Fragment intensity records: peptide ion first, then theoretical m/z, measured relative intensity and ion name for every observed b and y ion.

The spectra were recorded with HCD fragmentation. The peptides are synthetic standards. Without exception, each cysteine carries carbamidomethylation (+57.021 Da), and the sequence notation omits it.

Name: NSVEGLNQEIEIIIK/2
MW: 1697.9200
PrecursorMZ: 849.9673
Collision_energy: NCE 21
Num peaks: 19
147.113 22 y1
202.082 20 b2
260.197 35 y2
301.151 52 b3
373.281 48 y3
430.193 46 b4
486.365 14 y4
600.299 16 b6
615.408 24 y5
699.896 21 y12²⁺
714.342 15 b7
749.430 43 y13²⁺
857.534 25 y7
985.593 22 y8
1099.636 64 y9
1212.720 16 y10
1269.741 100 y11
1326.654 16 b12
1398.784 78 y12

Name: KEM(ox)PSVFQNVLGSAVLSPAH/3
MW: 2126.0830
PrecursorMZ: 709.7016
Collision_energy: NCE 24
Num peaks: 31
156.077 26 y1
227.114 4 y2
258.145 2 b2
324.167 34 y3
405.180 14 b3
411.199 54 y4
418.205 4 b7²⁺
476.267 10 y10²⁺
482.234 10 b8²⁺
524.283 42 y5
539.255 64 b9²⁺
588.790 100 b10²⁺
623.351 48 y6
645.332 24 b11²⁺
646.852 4 y13²⁺
673.842 12 b12²⁺
688.333 18 b6
694.388 20 y7
717.358 14 b13²⁺
752.877 20 b14²⁺
781.420 18 y8
802.411 20 b15²⁺
835.402 10 b7
838.442 84 y9
858.953 12 b16²⁺
902.469 6 b17²⁺
951.526 68 y10
963.460 10 b8
1050.594 4 y11
1077.503 18 b9
1176.572 16 b10

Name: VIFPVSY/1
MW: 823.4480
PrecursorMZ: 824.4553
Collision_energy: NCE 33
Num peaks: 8
182.081 6 y1
213.160 48 b2
269.113 38 y2
360.228 8 b3
368.182 6 y3
457.281 10 b4
465.234 100 y4
612.303 41 y5